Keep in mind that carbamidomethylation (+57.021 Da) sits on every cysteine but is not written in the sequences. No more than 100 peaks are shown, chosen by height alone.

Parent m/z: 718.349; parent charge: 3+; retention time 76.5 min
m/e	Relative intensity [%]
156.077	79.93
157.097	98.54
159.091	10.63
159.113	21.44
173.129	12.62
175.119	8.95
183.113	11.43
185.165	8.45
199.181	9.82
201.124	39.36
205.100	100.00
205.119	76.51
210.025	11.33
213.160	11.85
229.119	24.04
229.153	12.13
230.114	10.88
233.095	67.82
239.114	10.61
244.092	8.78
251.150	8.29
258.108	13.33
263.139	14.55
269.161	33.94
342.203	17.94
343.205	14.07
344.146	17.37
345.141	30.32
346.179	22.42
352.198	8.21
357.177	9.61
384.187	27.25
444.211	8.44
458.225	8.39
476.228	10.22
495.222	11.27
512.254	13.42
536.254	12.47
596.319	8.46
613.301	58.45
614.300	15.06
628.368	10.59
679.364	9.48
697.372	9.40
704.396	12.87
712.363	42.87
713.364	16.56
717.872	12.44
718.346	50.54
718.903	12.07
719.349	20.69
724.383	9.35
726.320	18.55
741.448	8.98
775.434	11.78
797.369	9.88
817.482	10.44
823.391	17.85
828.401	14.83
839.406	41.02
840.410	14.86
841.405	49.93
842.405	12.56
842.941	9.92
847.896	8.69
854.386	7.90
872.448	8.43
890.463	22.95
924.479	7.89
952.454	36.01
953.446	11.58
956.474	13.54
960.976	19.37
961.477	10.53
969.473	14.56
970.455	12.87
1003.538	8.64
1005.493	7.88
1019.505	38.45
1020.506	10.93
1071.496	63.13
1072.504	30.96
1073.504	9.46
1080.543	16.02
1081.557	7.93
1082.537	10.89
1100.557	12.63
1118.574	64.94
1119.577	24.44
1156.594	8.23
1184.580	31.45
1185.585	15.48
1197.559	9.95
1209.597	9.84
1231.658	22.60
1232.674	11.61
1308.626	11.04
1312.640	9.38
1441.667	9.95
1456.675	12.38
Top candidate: TMLITHMQDLQEVTQDLH - very strong, 99%
Calculated mass: 2152.0293 Da; Intensity explained: 55%; Bond coverage: 15 of 17; Source protein: Septin-2 (SEPTIN2, Q15019); Position in protein: 278-295; Precursor neutral mass: 2152.025 Da
Annotation: 205.10: a2; 156.08: y1; 233.10: b2; 1071.50: b9; 613.30: y5; 718.35: parent^3+; 841.41: y7; 712.36: y6; 201.12: internal VT; 269.16: y2; 1184.58: b10; 1072.50: b9 isotope; 345.14: internal TQD; 384.19: y3; 229.12: internal DL; 346.18: b3; 960.98: y16^2+; 823.39: y7-18; 713.36: y6 isotope; 1185.59: b10 isotope; 614.30: y5 isotope; 828.40: b7; 969.47: y8; 956.47: b8; 258.11: internal QE; 173.13: internal VT-28; 842.41: y7 isotope; 536.25: b9^2+; 1456.68: y12; 183.11: internal VT-18; 495.22: y4-17; 1082.54: y9; 230.11: internal TQ; 239.11: internal TH; 961.48: y16^2+ isotope; 476.23: y8-18^2+; 1441.67: b12; 797.37: y13^2+; 357.18: internal QDL; 679.36: b6-18; 1073.50: b9 2nd isotope; 697.37: b6; 1312.64: b11; 244.09: internal QD; 847.90: y14^2+; 444.21: internal VTQD; 458.23: internal QEVT; 251.15: y2-18; 352.20: internal ITH

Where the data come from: Sample: Homo sapiens. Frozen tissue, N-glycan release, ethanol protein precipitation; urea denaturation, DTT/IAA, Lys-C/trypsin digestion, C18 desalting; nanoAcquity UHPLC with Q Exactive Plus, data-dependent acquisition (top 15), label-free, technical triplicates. Recorded for this sample: material: lung tissue; clinical group: lung adenocarcinoma tumor; method: nanoLC-MS/MS, Q Exactive Plus, data-dependent, label-free. The experiment used HCD for fragmentation.